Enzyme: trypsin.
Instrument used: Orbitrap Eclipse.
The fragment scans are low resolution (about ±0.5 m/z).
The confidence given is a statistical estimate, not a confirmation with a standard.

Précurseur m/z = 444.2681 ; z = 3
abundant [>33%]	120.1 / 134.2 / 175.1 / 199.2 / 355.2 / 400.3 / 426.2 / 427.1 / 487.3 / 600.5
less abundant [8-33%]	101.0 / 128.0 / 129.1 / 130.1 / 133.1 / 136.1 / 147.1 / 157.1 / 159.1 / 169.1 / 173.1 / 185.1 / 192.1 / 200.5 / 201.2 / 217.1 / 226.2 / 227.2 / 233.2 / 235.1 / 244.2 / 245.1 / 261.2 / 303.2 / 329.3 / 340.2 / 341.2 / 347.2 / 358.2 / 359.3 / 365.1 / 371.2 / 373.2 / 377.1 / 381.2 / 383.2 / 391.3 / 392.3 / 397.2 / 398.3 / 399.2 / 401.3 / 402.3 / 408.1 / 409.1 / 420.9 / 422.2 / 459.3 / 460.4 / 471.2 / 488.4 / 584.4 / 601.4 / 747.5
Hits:
- LLLFPFLSPQR (0.99)
Molecular formula: C66H103N15O14; Precursor mass error: +1.2 ppm; Explained intensity: 36%; Cleavages seen: 6 of 10; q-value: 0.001; Measured neutral mass: 1329.782 Da
Fragment ions:
120.1  imm. F
157.1  y1-H2O
175.1  y1
199.2  a2
227.2  b2
303.2  y2
340.2  b3
383.2  y3-NH3
400.3  y3
401.3  y3 isotope
459.3  a4
487.3  y4 or b4
584.4  b5
600.5  y5 or y10-H2O++
747.5  y6